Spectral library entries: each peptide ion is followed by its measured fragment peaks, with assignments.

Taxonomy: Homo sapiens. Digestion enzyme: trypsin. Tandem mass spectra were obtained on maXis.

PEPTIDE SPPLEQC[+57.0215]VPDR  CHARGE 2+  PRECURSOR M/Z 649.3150
1) 385.254 = 28
2) 387.201 = 131 "y3"
3) 476.236 = 34
4) 496.279 = 42
5) 498.296 = 38
6) 523.255 = 33
7) 563.800 = 35
8) 564.231 = 32
9) 596.353 = 220
10) 599.583 = 31
11) 651.305 = 115
12) 673.435 = 31
13) 693.358 = 51
14) 706.874 = 31
15) 759.671 = 36
16) 774.358 = 140 "y6"
17) 780.372 = 36
18) 788.042 = 28
19) 789.399 = 56
20) 824.409 = 31
21) 845.466 = 34
22) 858.902 = 32
23) 874.394 = 85
24) 903.399 = 129 "y7"
25) 911.446 = 34 "b8"
26) 989.409 = 28
27) 1003.915 = 47
28) 1016.478 = 81 "y8"
29) 1019.584 = 55
30) 1092.544 = 28
31) 1113.533 = 1000 "y9"
32) 1193.637 = 59
33) 1201.626 = 58
34) 1210.590 = 557 "y10"
35) 1233.547 = 170
36) 1280.524 = 54
37) 1283.585 = 113
38) 1297.609 = 899
39) 1299.614 = 78
40) 1301.105 = 135
Certainty: 0.99

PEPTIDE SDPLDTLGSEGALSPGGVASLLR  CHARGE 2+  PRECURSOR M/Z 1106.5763
1) 288.206 = 14 "y2"
2) 326.173 = 11 "internal DPL"
3) 455.235 = 10
4) 488.319 = 18 "y4"
5) 559.357 = 24 "y5"
6) 611.254 = 11
7) 629.280 = 38 "b6"
8) 716.461 = 11
9) 724.350 = 35 "b7-H2O"
10) 742.360 = 63 "b7"
11) 781.392 = 12
12) 869.523 = 189 "y9"
13) 956.551 = 71 "y10"
14) 996.533 = 11 "y21-H2O^2"
15) 997.453 = 19 "b10-H2O"
16) 998.530 = 11
17) 1005.548 = 64 "y21^2"
18) 1015.464 = 46 "b10"
19) 1055.060 = 12
20) 1069.629 = 30 "y11"
21) 1089.003 = 15
22) 1094.462 = 10
23) 1109.045 = 33
24) 1140.672 = 11 "y12"
25) 1143.510 = 47 "b12"
26) 1197.698 = 97 "y13"
27) 1238.602 = 23 "b13-H2O"
28) 1256.619 = 38 "b13"
29) 1326.732 = 10 "y14"
30) 1343.636 = 77 "b14"
31) 1413.754 = 13 "y15"
32) 1414.817 = 16
33) 1470.796 = 53 "y16"
34) 1583.890 = 11 "y17"
35) 2003.025 = 12
36) 2194.149 = 156
37) 2210.043 = 20
38) 2212.137 = 1000 "precursor"
39) 2214.147 = 52
40) 2219.150 = 35
Certainty: 0.99

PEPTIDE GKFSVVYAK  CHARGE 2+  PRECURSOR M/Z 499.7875
1) 316.171 = 159
2) 333.198 = 193
3) 334.183 = 114
4) 362.208 = 97 "internal VVY"
5) 381.215 = 388 "y3"
6) 387.229 = 56
7) 403.228 = 58
8) 415.206 = 58
9) 443.238 = 82
10) 445.177 = 83
11) 470.797 = 81
12) 480.281 = 139 "y4"
13) 492.284 = 131
14) 495.730 = 54
15) 515.282 = 63
16) 563.281 = 55
17) 579.345 = 354 "y5"
18) 590.364 = 54 "a6"
19) 596.311 = 92
20) 603.296 = 62
21) 618.361 = 114 "b6"
22) 621.323 = 76
23) 639.382 = 57
24) 657.389 = 110
25) 666.381 = 828 "y6"
26) 667.397 = 118
27) 706.388 = 79
28) 756.455 = 91
29) 763.419 = 97 "b7-H2O"
30) 775.435 = 76
31) 795.435 = 55 "y7-H2O"
32) 813.451 = 1000 "y7"
33) 823.427 = 100
34) 827.371 = 64
35) 860.453 = 104
36) 867.478 = 65
37) 901.507 = 94
38) 981.554 = 171
39) 998.557 = 469
40) 1000.521 = 537
Certainty: 0.99

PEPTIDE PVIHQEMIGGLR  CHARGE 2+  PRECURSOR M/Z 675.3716
1) 402.246 = 20 "y4"
2) 419.278 = 16
3) 447.262 = 30
4) 467.242 = 20
5) 495.239 = 21
6) 588.281 = 22
7) 617.323 = 18
8) 627.818 = 15
9) 639.302 = 20
10) 666.368 = 19 "precursor-H2O^2"
11) 666.857 = 41 "precursor-NH3^2"
12) 677.363 = 47
13) 677.687 = 47
14) 704.374 = 23 "b6"
15) 725.339 = 37
16) 748.356 = 14
17) 775.417 = 56 "y7"
18) 819.900 = 45
19) 863.469 = 29
20) 885.476 = 16 "y8-H2O"
21) 903.469 = 144 "y8"
22) 908.447 = 28
23) 941.391 = 17
24) 1025.520 = 66
25) 1040.536 = 383 "y9"
26) 1052.484 = 15
27) 1095.525 = 17
28) 1136.585 = 35 "y10-NH3"
29) 1149.656 = 24
30) 1153.626 = 165 "y10"
31) 1165.556 = 32
32) 1262.660 = 18
33) 1305.704 = 26
34) 1349.738 = 1000 "precursor"
35) 1427.669 = 21
36) 1430.676 = 39
37) 1529.725 = 17
38) 1530.728 = 25
39) 1574.726 = 31
40) 1673.772 = 23
Certainty: 0.99